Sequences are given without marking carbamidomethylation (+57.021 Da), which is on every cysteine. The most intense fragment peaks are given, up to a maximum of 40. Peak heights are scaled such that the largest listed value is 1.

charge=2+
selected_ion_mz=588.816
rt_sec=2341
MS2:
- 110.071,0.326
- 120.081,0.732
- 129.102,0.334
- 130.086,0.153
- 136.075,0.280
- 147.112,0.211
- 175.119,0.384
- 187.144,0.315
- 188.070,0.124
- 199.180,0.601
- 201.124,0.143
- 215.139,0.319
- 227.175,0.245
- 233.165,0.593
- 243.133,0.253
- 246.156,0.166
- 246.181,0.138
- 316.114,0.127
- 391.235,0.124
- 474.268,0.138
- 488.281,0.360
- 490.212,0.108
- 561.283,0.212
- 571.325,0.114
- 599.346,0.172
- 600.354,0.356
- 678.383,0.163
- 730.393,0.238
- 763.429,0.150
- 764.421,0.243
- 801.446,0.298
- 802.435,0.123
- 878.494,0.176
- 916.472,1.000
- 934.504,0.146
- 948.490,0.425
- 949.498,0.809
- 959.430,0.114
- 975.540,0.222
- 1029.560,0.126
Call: FIDAEIIEAR (99%)
Mods: none
Elemental formula: C53H85N13O17
Intensity explained: 35%
Cleavages seen: 7 of 9
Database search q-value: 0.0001
Source protein: Calcium permeable stress-gated cation channel 1 (CSC1, Q06538)
Protein positions: 365-374
Species: Saccharomyces cerevisiae
Observed mass: 1175.617 Da
Labelled peaks: 175.119 (y1 +R) | 246.156 (y2 +A) | 488.281 (y4 +IE) | 801.446 (y7 +AEI) | 916.472 (y8 +D) | 1029.560 (y9 +I) | 802.435 (b7) | 233.165 (a2) | 316.114 (internal DAE) | 120.081 (immonium F)

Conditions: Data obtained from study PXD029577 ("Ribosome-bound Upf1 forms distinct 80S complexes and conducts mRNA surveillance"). Source species: Saccharomyces cerevisiae. The sample: method: Orbitrap Fusion Lumos, C-terminal FLAG tag dataset. Protease used: trypsin.